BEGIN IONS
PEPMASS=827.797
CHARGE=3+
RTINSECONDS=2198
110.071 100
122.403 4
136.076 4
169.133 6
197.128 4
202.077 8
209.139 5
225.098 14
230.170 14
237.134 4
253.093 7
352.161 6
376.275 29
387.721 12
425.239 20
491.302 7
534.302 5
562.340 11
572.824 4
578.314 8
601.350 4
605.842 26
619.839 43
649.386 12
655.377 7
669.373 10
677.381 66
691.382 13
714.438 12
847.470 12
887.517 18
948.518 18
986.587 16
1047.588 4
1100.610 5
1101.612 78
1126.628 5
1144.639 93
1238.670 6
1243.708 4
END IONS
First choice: (tmt)-SFGGVPLVDHVPVTGVEADK(tmt)
Certainty: 99%
Alternative assignments: none close
Mods: a TMT 6/10/11-plex tag on the N-terminus and a TMT 6/10/11-plex tag on K20; Calculated monoisotopic mass: 2480.3681 Da; Bonds covered: 14 of 19; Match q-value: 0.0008; From protein: RagB/SusD family nutrient uptake outer membrane protein (EU348_03055, A0A411DIM2); Residues: 162-181; Observed mass: 2480.369 Da; Residues the ladder does not order: S1-G4, P6-L7, G15-V16
Ion assignments:
| m/z | ion |
|---|---|
| 376.28 | y_1 |
| 491.30 | y_2 |
| 562.34 | y_3 |
| 691.38 | y_4 |
| 847.47 | y_6 |
| 948.52 | y_7 |
| 1047.59 | y_8 |
| 1144.64 | y_9 |
| 572.82 | y_9²⁺ |
| 1243.71 | y_10 |
| 578.31 | b_4 |
| 677.38 | b_5 |
| 887.52 | b_7 |
| 986.59 | b_8 |
| 1101.61 | b_9 |
| 1238.67 | b_10 |
| 619.84 | b_10²⁺ |
| 669.37 | b_11²⁺ |
| 1126.63 | y_9-H2O |
| 649.39 | a_5 |
| 169.13 | VP-CO internal |
| 197.13 | VP internal |
| 209.14 | HV-CO internal |
| 225.10 | DH-CO internal |
| 237.13 | HV internal |
| 253.09 | DH internal |
| 352.16 | VDH internal |
| 425.24 | PLVD internal |
| 110.07 | immonium H |
| 230.17 | whole tag |

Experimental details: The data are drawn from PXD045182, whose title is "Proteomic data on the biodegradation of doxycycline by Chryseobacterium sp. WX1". Organism of origin: Chryseobacterium sp. P567. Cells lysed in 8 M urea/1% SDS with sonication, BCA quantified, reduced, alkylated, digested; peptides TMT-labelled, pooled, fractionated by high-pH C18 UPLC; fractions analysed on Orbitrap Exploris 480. Sample details: strain: WX1; material: cells; time: 24 h; medium: doxycycline degradation medium. Enzyme used for proteolysis: trypsin. The spectra come from Orbitrap Exploris 480, and fragmentation was by HCD.